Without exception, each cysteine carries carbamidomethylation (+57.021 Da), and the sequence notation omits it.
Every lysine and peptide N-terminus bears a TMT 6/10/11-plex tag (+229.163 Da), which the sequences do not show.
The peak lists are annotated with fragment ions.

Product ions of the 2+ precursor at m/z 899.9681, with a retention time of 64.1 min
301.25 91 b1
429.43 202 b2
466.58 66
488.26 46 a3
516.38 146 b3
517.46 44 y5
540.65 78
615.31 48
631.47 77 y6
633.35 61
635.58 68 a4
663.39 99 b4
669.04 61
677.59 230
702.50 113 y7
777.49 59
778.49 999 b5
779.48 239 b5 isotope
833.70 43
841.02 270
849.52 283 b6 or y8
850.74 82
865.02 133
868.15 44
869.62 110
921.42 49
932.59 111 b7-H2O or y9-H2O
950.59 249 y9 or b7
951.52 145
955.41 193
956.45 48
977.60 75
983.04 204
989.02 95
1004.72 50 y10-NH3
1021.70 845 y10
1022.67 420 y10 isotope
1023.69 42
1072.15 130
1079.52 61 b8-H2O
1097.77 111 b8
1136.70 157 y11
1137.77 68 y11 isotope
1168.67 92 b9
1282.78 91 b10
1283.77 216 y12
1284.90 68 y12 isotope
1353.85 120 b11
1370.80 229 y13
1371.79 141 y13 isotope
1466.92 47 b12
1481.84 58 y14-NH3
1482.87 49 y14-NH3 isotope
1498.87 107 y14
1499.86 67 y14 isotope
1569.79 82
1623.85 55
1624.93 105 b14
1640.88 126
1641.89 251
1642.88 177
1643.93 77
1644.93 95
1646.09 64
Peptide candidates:
* AQSFDATFANALTGR | secure
Mods: only the fixed ones; Molecular formula: C76[13C]4H124N21[15N]O25; Calculated monoisotopic mass: 1797.9213 Da; Cleavages seen: 11 of 14; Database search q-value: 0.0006; Precursor neutral mass: 1797.922 Da; Residues the ladder does not order: A6-F8, T13-G14

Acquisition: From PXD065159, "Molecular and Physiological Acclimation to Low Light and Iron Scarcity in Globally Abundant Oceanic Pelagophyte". Sample source (organism): Pelagomonas calceolata. Sample conditions: strain: CCMP1756; material: cells; medium: Aquil synthetic seawater; mixed conditions: iron replete, deplete and resupply at high and low light, day and night, plus pooled reference; fraction: 4. The digest was prepared with trypsin. Fragment spectra were generated by CID and measured on LTQ Orbitrap Velos. MS2 resolution: low (0.5 m/z tolerance).